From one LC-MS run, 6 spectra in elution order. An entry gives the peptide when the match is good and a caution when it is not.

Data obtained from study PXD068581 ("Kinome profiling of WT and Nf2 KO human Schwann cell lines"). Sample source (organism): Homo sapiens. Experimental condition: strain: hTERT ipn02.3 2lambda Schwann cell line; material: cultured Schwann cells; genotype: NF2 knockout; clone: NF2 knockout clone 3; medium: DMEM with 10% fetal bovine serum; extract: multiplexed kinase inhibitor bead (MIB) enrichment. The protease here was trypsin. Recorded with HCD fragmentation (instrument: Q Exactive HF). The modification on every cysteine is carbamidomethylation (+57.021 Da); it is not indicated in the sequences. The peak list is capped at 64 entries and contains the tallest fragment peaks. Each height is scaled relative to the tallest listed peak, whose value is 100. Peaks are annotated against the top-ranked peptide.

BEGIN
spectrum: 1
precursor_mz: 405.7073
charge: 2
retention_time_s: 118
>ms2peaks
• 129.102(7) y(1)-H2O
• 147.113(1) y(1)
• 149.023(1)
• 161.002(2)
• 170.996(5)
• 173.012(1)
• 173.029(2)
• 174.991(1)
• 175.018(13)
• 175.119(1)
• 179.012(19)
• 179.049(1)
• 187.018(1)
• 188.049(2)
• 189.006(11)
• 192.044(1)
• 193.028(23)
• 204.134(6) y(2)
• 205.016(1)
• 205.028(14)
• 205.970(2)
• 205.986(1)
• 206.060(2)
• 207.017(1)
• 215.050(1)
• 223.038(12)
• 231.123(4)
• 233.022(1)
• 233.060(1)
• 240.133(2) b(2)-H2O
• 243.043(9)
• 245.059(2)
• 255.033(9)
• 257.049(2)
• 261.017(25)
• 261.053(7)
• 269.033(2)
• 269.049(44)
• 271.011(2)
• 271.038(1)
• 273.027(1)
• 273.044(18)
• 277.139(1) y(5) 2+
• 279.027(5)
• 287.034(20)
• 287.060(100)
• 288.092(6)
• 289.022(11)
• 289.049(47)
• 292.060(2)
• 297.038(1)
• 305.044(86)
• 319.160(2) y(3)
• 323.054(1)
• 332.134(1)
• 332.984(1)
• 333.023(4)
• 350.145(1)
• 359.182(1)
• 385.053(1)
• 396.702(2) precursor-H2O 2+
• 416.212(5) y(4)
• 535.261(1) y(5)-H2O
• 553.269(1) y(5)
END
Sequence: EKHPDGK
How sure: probable
Modifications: none; Molecular formula: C34H55N11O12; Source protein: ATP-citrate synthase (ACLY, P53396); Position in protein: 330-336

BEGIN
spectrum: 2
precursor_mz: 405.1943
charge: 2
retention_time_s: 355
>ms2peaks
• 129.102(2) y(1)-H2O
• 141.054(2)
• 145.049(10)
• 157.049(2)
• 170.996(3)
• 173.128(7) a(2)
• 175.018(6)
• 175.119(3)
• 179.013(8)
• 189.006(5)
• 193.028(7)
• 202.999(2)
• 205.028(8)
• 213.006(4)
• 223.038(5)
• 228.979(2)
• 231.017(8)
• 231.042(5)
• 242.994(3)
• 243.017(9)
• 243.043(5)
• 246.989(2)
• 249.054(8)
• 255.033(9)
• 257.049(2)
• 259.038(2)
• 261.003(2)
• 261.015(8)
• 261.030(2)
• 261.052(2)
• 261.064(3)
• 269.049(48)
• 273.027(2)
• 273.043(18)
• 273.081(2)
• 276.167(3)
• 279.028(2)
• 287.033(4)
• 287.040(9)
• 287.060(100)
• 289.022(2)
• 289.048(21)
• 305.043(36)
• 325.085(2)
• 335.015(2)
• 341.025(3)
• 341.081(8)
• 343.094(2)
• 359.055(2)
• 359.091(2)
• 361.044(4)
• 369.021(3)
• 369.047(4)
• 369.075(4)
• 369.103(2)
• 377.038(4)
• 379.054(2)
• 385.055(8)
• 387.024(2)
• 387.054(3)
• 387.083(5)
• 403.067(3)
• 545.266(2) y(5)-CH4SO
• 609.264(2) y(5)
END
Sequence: SLM(ox)NNSK
How sure: uncertain

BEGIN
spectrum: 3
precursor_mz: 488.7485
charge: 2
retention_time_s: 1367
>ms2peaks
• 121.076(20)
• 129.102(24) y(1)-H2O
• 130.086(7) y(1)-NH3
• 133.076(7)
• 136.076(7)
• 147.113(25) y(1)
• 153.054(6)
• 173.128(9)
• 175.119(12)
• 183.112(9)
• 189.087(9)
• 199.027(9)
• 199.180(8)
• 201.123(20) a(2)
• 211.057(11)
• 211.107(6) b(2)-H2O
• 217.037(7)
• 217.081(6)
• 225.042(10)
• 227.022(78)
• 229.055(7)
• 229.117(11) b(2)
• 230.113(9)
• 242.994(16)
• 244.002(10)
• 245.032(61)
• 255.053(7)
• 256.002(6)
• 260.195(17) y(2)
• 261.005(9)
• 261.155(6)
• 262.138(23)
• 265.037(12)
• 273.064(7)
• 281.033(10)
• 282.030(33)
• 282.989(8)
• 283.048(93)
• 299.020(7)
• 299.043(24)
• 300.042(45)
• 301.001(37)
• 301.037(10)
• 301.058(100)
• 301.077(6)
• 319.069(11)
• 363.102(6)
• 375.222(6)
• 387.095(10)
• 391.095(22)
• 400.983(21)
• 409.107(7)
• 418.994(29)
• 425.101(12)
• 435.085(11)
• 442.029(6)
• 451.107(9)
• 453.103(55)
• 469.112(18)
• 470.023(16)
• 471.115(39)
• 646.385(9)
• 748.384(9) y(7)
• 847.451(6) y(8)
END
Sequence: EVDAQSSLK
How sure: probable
Modifications: none; Molecular formula: C40H69N11O17; Source protein: Nesprin-1 (SYNE1, Q8NF91); Position in protein: 6848-6856

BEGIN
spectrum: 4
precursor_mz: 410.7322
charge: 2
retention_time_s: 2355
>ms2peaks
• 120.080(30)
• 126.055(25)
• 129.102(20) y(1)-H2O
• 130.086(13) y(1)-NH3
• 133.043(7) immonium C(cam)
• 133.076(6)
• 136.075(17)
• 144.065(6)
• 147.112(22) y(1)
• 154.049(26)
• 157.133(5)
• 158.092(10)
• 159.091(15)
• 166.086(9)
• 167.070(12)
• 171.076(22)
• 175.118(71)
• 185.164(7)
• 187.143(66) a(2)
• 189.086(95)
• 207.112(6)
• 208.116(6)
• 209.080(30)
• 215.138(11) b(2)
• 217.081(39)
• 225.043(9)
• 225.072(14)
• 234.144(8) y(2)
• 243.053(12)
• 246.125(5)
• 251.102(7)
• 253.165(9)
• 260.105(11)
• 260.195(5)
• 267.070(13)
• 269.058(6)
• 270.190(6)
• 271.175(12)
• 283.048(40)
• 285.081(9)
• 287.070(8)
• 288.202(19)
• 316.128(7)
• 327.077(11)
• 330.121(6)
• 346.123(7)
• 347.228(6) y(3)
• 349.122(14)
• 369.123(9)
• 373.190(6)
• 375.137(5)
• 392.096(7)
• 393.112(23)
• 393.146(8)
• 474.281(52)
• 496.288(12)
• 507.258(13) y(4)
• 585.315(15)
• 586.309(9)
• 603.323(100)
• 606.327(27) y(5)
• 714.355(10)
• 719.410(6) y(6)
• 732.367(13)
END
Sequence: TLVCLSK
How sure: secure
Modifications: only the fixed ones; Molecular formula: C35H65N9O11S; Source protein: Conserved oligomeric Golgi complex subunit 3 (COG3, Q96JB2); Position in protein: 561-567

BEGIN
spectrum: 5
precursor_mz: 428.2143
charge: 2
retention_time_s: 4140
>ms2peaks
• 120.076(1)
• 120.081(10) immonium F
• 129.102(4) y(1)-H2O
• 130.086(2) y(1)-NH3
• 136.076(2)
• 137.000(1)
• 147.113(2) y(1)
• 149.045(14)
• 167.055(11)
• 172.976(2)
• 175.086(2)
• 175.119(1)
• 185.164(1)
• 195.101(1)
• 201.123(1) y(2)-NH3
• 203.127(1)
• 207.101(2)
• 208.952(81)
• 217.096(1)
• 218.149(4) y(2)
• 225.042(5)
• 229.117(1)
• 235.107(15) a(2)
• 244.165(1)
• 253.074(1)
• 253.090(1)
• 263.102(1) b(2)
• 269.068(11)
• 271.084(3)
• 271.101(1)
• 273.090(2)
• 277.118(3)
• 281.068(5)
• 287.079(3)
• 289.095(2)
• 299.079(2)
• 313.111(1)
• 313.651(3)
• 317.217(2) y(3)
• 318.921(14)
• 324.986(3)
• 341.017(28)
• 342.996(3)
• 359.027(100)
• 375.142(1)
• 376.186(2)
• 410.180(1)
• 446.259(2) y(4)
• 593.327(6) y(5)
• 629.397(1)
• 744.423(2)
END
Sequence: DFFEVAK
How sure: probable
Modifications: none; Molecular formula: C41H58N8O12; Source protein: Exocyst complex component 1 (EXOC1, Q9NV70); Position in protein: 424-430

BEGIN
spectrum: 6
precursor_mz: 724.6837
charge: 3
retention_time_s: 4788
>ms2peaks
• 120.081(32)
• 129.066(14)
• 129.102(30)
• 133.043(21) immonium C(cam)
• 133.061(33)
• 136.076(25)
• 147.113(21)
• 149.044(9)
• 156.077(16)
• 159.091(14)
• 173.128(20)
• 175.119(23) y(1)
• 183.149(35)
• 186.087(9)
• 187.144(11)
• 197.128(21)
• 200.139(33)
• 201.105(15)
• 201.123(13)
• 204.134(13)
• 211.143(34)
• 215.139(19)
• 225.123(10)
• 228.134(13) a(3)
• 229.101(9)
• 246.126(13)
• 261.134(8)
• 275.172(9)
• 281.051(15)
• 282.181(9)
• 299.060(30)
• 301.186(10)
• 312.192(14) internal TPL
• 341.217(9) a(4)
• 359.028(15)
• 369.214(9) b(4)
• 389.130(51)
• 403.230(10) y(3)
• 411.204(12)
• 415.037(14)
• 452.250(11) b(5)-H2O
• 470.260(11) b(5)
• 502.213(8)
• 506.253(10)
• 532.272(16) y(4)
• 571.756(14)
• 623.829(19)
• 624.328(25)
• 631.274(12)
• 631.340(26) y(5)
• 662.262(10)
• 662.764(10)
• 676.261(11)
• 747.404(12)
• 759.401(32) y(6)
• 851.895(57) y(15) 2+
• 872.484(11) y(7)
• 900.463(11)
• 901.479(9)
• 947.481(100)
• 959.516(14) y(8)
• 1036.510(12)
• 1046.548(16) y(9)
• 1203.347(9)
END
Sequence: GTPLTPPACACSSLQVEVER
How sure: secure
Modifications: only the fixed ones; Molecular formula: C90H150N26O32S2; Source protein: Serine/threonine-protein kinase Nek9 (NEK9, Q8TD19); Position in protein: 882-901